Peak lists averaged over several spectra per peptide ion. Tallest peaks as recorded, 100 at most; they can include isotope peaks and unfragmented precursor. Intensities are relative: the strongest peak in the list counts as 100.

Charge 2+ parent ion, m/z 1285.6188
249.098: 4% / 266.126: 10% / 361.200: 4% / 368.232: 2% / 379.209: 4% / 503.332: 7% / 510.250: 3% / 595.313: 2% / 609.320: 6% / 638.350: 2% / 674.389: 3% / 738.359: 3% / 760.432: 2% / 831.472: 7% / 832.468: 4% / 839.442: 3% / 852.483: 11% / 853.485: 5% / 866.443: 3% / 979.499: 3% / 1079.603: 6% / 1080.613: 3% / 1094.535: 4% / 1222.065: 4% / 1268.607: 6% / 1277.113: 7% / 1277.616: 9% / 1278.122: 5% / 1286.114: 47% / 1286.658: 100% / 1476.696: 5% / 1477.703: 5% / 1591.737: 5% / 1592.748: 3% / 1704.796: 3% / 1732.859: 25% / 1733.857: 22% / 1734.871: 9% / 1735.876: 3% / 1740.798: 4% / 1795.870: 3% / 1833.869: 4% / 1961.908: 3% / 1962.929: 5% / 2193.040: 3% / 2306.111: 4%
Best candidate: HQLMVEQLDNETWDAAADTVRK - 99%
Modified residues: none; Elemental formula: C109H172N32O38S; Backbone bonds with an ion: 11 of 21; Protein's organism: Escherichia coli; Stretches of unproven order: H1-Q2, N10-D14, A16-D18, T19-K22
Peak labels: 249.098 [b2-NH3]; 266.126 [b2]; 361.200 [b3-H2O]; 379.209 [b3]; 503.332 [y4]; 510.250 [b4]; 609.320 [b5]; 738.359 [b6]; 760.432 [y7]; 831.472 [y8]; 832.468 [y8 isotope]; 979.499 [b8]; 1094.535 [b9]; 1277.113 [p-NH3 2+]; 1277.616 [p-NH3 2+ isotope]; 1278.122 [p-NH3 2+ 2nd isotope]; 1476.696 [y13]; 1477.703 [y13 isotope]; 1591.737 [y14]; 1592.748 [y14 isotope]; 1704.796 [y15]; 1961.908 [y17]; 1962.929 [y17 isotope]

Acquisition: The sample comes from Escherichia coli. The data were collected using HCD fragmentation.